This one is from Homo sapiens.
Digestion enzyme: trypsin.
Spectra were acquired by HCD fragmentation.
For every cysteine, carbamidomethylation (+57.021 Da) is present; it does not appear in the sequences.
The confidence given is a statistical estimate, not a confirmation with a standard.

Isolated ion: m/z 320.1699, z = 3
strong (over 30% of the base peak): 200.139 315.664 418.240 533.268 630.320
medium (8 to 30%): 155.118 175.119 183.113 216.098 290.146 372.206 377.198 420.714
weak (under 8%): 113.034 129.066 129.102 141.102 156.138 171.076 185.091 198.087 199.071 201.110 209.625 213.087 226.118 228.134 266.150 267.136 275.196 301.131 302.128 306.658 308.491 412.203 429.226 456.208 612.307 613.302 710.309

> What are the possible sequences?
TNIPDKDR
Confidence: confident
Close rivals: none close

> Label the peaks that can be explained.
630.320: y5
315.664: y5(2+)
200.139: int NI-CO
418.240: y3
533.268: y4
420.714: y7-NH3(2+)
175.119: y1
216.098: b2
290.146: y2
372.206: y6(2+)
213.087: int PD
228.134: int NI
198.087: b2-H2O
306.658: y5-H2O(2+)
201.110: y3-NH3(2+)
267.136: y4(2+)
612.307: y5-H2O
185.091: int PD-CO
429.226: y7(2+)
209.625: y3(2+)
199.071: b2-NH3
456.208: int PDKD